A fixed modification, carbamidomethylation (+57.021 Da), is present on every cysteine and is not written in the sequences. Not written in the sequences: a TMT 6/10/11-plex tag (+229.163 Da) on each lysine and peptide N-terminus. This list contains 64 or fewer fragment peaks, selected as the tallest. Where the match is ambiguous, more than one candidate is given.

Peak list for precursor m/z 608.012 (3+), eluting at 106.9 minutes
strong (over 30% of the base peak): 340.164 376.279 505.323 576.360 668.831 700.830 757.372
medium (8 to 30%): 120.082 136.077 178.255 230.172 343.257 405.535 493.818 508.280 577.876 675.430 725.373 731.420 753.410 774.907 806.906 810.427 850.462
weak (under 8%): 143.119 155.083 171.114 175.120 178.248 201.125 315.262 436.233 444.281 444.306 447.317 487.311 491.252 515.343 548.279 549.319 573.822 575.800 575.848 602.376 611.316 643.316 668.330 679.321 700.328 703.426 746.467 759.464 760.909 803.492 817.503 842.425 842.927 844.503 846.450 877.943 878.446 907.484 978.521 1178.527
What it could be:
#1 ITASEIAGPGFINFR | good, 90%
Molecular formula: C81[13C]4H133N20[15N]O23
Explained intensity: 17%
Protein: Arginine--tRNA ligase (argS, B8FZ89)
Residues: 83-97
Taxon: Desulfitobacterium hafniense
Measured neutral mass: 1821.014 Da
Peptide ends: one end was not made by the enzyme
Fragment ions: intact tag at 230.172 | b5 at 731.420 | imm. F at 120.082 | y6 at 753.410 | b1 at 343.257 | y7 at 850.462 | b4 at 602.376 | y8 at 907.484 | b6 at 844.503 | y1 at 175.120 | y4 at 549.319 | b3 at 515.343 | a5 at 703.426 | a1 at 315.262 | b2 at 444.306 | y9 at 978.521 | y3 at 436.233

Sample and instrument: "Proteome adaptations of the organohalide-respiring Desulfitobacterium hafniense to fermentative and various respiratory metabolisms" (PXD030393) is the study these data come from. The sample was taken from Desulfitobacterium hafniense DCB-2. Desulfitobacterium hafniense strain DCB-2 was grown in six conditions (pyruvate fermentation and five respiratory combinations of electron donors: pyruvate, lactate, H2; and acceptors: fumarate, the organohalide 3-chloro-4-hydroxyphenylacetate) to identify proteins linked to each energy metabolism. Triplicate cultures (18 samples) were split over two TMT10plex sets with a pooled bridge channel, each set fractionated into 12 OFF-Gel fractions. Conditions of this sample: strain: DCB-2; material: cells; extract: OFF-Gel peptide fraction; fraction: 07. The protein sample was treated with trypsin for digestion. The measurements used Orbitrap Fusion Lumos as the mass spectrometer and HCD for fragmentation.